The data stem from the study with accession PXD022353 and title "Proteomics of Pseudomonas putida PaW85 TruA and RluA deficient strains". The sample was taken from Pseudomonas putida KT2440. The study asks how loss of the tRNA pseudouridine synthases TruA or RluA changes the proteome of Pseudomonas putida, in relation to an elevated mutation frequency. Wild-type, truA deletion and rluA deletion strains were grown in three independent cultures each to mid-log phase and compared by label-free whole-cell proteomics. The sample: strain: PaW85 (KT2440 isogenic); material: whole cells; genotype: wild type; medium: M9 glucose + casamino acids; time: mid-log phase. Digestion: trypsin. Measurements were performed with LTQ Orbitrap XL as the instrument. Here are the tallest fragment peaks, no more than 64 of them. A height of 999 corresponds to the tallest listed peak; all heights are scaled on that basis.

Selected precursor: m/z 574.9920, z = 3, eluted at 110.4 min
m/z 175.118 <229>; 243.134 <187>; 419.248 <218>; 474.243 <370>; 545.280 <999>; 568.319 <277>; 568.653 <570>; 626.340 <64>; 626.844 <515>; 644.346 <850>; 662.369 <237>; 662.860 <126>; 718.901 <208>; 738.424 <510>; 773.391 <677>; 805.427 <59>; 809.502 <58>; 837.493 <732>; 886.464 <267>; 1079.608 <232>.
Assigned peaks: 175.118: y1; 474.243: y4; 545.280: y5; 644.346: y6; 773.391: y7; 886.464: y8; 805.427: y16^2; 738.424: b8; 837.493: b9; 419.248: b9^2; 1079.608: b11; 809.502: a9; 243.134: internal-LE
Potential peptides: {"LTGRPGGVVLEVANQGR": "99%"}
Monoisotopic mass: 1721.9537 Da | Precursor mass error: +0.3 ppm | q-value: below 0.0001 | Observed mass: 1721.954 Da